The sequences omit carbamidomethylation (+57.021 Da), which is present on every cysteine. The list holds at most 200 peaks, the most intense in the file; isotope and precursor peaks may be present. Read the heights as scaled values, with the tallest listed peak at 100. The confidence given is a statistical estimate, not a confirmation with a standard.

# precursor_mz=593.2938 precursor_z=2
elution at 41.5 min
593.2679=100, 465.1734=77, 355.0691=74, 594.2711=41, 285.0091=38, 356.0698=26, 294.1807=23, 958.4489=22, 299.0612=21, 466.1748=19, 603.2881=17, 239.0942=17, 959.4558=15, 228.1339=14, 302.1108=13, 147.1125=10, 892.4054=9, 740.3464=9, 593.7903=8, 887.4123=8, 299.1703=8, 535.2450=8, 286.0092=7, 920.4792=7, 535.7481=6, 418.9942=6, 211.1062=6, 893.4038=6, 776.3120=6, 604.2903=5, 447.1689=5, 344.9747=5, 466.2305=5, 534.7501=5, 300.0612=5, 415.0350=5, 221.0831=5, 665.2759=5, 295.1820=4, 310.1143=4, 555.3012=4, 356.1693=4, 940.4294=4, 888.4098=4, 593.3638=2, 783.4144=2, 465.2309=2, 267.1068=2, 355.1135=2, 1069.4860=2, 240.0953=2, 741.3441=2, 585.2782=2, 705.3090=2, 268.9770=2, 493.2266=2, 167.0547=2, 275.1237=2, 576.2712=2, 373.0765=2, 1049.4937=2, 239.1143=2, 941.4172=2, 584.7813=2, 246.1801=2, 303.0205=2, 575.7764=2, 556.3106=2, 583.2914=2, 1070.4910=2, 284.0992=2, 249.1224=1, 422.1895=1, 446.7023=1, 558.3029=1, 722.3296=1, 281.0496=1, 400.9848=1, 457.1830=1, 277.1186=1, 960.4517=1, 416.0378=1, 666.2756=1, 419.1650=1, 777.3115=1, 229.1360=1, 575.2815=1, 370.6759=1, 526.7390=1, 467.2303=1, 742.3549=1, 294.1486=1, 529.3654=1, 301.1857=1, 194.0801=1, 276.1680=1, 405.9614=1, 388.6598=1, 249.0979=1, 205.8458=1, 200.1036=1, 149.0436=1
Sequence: VQAFHHGDFK (very high)
Elemental formula: C55H76N16O14
Calculated mass: 1184.5727 Da
Precursor mass error: +0.3 ppm
Bond coverage: 7 of 9
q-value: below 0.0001
From protein: Alkyl hydroperoxide reductase C (B9G79_06685, A0A1Z3N751)
Location: 14-23
Residues the ladder does not order: V1-Q2, G7-D8
Annotation: 147.1125 is y1, 211.1062 is b2-NH3, 228.1339 is b2, 229.1360 is b2+i, 276.1680 is y2-H2O, 294.1807 is y2, 295.1820 is y2+i, 299.1703 is b3, 310.1143 is HGD internal, 356.1693 is AFH internal, 370.6759 is y6^2, 422.1895 is FHH internal, 446.7023 is b8^2, 447.1689 is HHGD internal, 457.1830 is HGDF internal, 466.2305 is y4, 467.2303 is y4+i, 493.2266 is AFHH internal, 534.7501 is y9-H2O^2, 535.2450 is y9-NH3^2, 535.7481 is y9-NH3^2+i, 555.3012 is a5, 583.2914 is b5, 584.7813 is precursor-NH3^2, 585.2782 is y5-H2O, 603.2881 is y5, 604.2903 is y5+i, 722.3296 is y6-H2O, 740.3464 is y6, 741.3441 is y6+i, 887.4123 is y7, 888.4098 is y7+i, 892.4054 is b8, 893.4038 is b8+i, 941.4172 is y8-NH3, 958.4489 is y8, 959.4558 is y8+i, 960.4517 is y8+2i, 1069.4860 is y9-NH3, 1070.4910 is y9-NH3+i

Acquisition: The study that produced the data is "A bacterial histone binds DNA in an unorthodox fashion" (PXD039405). Experimental condition: organism: Bdellovibrio bacteriovorus; material: cells; extract: whole cell extract; method: Q Exactive, HCD, 120 min gradient. Protease: trypsin. The experiment used HCD for fragmentation.